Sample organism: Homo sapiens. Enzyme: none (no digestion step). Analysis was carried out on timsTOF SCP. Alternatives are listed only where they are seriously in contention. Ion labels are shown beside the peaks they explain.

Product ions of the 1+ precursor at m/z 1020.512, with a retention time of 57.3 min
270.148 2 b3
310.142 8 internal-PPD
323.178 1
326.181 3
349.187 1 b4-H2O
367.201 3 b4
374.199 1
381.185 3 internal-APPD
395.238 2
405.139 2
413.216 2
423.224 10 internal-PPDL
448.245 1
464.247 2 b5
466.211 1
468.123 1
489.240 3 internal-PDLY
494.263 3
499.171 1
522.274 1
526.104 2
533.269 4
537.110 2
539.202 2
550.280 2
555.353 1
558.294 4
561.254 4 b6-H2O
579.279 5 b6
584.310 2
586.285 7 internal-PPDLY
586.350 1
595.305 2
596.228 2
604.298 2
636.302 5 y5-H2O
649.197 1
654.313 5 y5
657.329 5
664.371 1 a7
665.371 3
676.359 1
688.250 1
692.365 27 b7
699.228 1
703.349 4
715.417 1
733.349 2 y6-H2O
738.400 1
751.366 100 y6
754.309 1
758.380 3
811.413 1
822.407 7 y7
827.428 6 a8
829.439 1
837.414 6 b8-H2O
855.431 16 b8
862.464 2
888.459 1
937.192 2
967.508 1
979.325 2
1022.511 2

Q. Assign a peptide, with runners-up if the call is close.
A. PTAPPDLYF
Match probability: 99%

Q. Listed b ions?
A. b3, b4, b5, b6, b7 and b8.

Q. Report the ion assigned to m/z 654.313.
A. That peak, m/z 654.313, is y5: the last 5 residues (PDLYF), charge 1+.

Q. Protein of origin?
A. Monoacylglycerol lipase ABHD2 (ABHD2, P08910), residues 38 to 46.